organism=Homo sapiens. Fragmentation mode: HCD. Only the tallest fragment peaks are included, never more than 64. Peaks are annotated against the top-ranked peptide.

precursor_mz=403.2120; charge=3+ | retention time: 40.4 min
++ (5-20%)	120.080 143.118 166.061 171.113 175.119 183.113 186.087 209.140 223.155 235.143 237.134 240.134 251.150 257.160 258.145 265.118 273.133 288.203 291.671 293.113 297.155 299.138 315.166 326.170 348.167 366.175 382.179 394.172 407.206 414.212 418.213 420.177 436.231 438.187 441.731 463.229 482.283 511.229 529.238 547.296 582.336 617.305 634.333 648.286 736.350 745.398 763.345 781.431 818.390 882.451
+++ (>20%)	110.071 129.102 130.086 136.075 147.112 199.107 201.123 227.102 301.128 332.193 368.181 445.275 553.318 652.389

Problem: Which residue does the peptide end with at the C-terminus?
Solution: Lysine (K).

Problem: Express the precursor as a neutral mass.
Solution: It is 1206.614 Da, since (m/z − 1.00728) × 3 gives that value.

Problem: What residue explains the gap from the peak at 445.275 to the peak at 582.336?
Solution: It works out to 137.061, which fits histidine (H) (residue mass 137.059).

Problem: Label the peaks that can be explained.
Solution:
mz,ion
147.11,y1
332.19,y3
445.28,y4
582.34,y5
291.67,y5 2+
745.40,y6
882.45,y7
441.73,y7 2+
227.10,b2
326.17,b3
463.23,b4
763.35,b6
382.18,b6 2+
129.10,y1-H2O
130.09,y1-NH3
257.16,y2-H2O
258.15,y2-NH3
315.17,y3-NH3
199.11,a2
143.12,internal-LG-CO
171.11,internal-LG
186.09,internal-GQ
209.14,internal-VH-CO
223.16,internal-HL-CO
237.13,internal-VH
251.15,internal-HL
273.13,internal-HY-CO
301.13,internal-HY
348.17,internal-EVH-H2O
366.18,internal-EVH
414.21,internal-YHL
436.23,internal-HLGQ
438.19,internal-HYH
529.24,internal-EVHY
110.07,imm H
136.08,imm Y

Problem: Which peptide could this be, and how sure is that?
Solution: PEVHYHLGQK (prob. 99%)

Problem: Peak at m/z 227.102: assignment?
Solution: The identity of the m/z 227.102 peak is b2: the first 2 residues (PE), charge 1+.

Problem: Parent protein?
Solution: Galactose-1-phosphate uridylyltransferase (GALT, P07902), residues 362 to 371.